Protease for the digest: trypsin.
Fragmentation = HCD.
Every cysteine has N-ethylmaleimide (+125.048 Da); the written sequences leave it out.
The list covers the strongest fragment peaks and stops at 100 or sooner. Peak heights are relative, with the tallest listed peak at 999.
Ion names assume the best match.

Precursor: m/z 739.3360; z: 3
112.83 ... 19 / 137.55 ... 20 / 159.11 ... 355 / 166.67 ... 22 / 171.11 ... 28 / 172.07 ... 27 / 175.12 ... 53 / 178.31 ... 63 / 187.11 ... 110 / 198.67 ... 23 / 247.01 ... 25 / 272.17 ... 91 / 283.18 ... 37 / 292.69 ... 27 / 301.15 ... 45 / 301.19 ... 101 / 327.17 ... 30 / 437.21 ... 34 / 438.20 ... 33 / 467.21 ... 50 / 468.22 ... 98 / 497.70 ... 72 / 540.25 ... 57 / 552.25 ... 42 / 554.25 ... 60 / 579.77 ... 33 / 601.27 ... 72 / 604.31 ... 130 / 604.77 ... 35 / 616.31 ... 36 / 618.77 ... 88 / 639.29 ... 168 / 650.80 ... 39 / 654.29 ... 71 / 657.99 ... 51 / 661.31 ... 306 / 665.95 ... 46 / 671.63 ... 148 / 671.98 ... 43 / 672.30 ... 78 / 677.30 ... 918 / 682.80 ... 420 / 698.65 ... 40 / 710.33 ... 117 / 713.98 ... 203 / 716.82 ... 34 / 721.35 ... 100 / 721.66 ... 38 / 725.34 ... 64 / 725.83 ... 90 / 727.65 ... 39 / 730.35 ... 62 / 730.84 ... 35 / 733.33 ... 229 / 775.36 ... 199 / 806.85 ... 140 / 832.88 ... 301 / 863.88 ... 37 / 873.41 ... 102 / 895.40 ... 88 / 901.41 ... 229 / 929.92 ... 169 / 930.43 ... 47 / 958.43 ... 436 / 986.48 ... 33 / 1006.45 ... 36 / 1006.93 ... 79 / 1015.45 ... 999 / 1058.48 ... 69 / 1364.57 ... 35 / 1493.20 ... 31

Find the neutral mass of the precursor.
2214.986 Da, i.e. (m/z − 1.00728) × 3.

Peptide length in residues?
It contains 20 residues.

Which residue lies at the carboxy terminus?
Arginine (R).

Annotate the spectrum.
159.11: a2, 175.12: y1, 187.11: b2, 301.15: b3, 437.21: y8^2, 552.25: b6, 579.77: y10^2, 604.31: y5, 639.29: y17^3, 661.31: y11^2, 672.30: b12^2, 677.30: y18^3, 710.33: y19^3, 716.82: y12-18^2, 725.83: y12^2, 733.33: precursor-18^3, 775.36: y13^2, 806.85: b15^2, 832.88: y14^2, 863.88: b16^2, 873.41: y8, 895.40: b9, 901.41: y15^2, 929.92: y16^2, 958.43: y17^2, 1006.45: y18-18^2, 1006.93: y18-17^2, 1015.45: y18^2

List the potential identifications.
SVNGGHDVEYREPGDNVSER (almost certain, 99%)